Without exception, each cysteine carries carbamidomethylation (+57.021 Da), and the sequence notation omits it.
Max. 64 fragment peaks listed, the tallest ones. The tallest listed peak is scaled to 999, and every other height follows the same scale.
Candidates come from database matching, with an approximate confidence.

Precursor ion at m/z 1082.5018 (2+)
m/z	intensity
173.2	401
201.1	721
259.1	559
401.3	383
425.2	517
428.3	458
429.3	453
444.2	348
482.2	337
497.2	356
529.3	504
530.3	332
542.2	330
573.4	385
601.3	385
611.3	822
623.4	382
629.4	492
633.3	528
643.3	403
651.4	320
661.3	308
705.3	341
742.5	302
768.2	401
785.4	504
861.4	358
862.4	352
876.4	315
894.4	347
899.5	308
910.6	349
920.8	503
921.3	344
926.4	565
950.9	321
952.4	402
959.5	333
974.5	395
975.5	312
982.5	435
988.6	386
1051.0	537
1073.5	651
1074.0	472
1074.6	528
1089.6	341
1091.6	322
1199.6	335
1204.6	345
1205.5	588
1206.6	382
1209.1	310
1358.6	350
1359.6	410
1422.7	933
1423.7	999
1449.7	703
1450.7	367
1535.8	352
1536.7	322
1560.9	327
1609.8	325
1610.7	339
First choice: TVLGEEISMDDLGGAM(ox)THGSK, 90%
Calculated mass: 2162.9824 Da
Mass error: +3.1 ppm
Matched intensity: 34%
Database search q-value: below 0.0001
From protein: Carboxyl transferase (Nmar_0272, A9A340)
Protein positions: 201-221
Precursor neutral mass: 2162.989 Da
Order taken from the database: T1-V2, L3-E6, S8-M9, G13-M16, H18-K21
Marked peaks:
173.2 a2
201.1 b2
428.3 y4
482.2 b5-H2O
529.3 y5
611.3 b6-H2O
629.4 b6
742.5 b7
861.4 y9
974.5 y10
975.5 y10 M+1
982.5 y19 2+
1073.5 prec-H2O 2+
1089.6 y11
1204.6 y12
1422.7 y14
1423.7 y14 M+1
1535.8 y15
1536.7 y15 M+1

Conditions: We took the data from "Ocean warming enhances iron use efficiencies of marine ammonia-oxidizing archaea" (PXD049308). The sample was prepared from Nitrosopumilus maritimus SCM1. The study asks how growth temperature and iron availability interact to shape iron requirements and iron use efficiency in the marine ammonia-oxidizing archaeon Nitrosopumilus maritimus SCM1. Cultures were grown at 23, 27 and 32 °C under low-iron (250 nM) and high-iron (1.25 µM) conditions, and whole-cell proteomes were compared. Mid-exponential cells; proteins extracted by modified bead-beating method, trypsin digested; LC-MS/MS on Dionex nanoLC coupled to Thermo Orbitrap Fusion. Sample details: strain: SCM1; material: whole cells; medium: trace metal clean medium with 1 mM ammonia. Proteins were cut into peptides with trypsin. The experiment used Orbitrap Fusion as its mass spectrometer. Fragment tolerance: 0.5 m/z.